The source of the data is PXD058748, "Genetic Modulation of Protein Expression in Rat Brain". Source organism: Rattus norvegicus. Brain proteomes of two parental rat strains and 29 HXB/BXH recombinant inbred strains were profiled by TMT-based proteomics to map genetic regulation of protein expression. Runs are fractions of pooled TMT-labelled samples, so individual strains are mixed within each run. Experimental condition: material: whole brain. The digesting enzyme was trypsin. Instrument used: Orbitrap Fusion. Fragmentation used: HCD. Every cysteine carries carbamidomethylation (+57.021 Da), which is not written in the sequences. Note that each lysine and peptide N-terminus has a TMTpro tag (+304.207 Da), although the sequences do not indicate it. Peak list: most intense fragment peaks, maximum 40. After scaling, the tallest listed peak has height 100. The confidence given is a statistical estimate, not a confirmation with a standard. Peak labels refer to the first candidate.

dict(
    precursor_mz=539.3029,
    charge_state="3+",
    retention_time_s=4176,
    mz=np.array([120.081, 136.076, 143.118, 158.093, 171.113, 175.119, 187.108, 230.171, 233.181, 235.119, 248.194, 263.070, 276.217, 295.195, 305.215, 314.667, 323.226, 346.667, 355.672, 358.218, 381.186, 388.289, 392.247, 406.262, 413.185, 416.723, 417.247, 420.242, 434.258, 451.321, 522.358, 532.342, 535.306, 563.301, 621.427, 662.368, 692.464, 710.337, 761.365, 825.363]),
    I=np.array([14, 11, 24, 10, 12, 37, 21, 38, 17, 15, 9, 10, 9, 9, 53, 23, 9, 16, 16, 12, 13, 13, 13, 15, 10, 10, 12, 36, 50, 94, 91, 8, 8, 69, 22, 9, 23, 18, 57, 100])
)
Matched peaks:
451.321,y1
522.358,y2
621.427,y3
692.464,y4
434.258,b1
563.301,b2
710.337,b3
825.363,b4
761.365,b4-CH4SO
406.262,a1
535.306,a2
143.118,int. VA-CO
171.113,int. VA
263.070,int. M[Oxidation]D
305.215,whole tag
Ranked matches:
- EEM[Oxidation]DVAVAK [near certain]
Elemental formula: C57[13C]14H120N12[15N]4O23S
Error: +5.2 ppm
Backbone bonds with an ion: 8 of 8
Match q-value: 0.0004
Measured neutral mass: 1614.887 Da
Order taken from the database: none